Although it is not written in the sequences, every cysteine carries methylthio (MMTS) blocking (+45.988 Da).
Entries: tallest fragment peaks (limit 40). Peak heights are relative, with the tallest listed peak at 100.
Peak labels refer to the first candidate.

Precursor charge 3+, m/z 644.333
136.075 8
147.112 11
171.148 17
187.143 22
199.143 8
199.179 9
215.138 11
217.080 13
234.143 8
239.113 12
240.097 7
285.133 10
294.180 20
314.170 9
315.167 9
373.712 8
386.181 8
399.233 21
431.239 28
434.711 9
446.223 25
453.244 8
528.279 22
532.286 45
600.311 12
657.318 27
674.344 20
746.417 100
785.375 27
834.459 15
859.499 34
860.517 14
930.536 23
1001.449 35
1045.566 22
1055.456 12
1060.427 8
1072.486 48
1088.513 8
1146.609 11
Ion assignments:
- y1 +K, 147.11
- y2 +F, 294.18
- y3 +H, 431.24
- y4 +T, 532.29
- y6 +TI, 746.42
- y6^2, 373.71
- y7 +L, 859.50
- y8 +A, 930.54
- y9 +D, 1045.57
- y10 +T, 1146.61
- b4, 399.23
- b5 +E, 528.28
- b6 +E, 657.32
- b7 +Q, 785.38
- b9 +TD, 1001.45
- b10 +A, 1072.49
- b8-18^2, 434.71
- b10-17, 1055.46
- internal-LT-28, 187.14
- internal-LT, 215.14
- internal-TD, 217.08
- internal-TH, 239.11
- internal-HF, 285.13
- internal-THF, 386.18
- internal-TITH, 453.24
Proposed sequence: KGNVEEQTDALTITHFK
Confidence in the match: 0.99
Calculated mass: 1929.9796 Da; From protein: Reduced viability upon starvation protein 167 (RVS167, P39743); Location: 260-276; Organism: Saccharomyces cerevisiae; Residues the ladder does not order: K1-V4, T12-I13

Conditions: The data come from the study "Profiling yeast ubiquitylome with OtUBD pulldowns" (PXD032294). In terms of species, the sample is from Saccharomyces cerevisiae. Recorded for this sample: material: whole cell lysate, affinity pulldown eluate; medium: YPD; time: mid-exponential phase. The digesting enzyme was trypsin. Spectrometer: Q Exactive.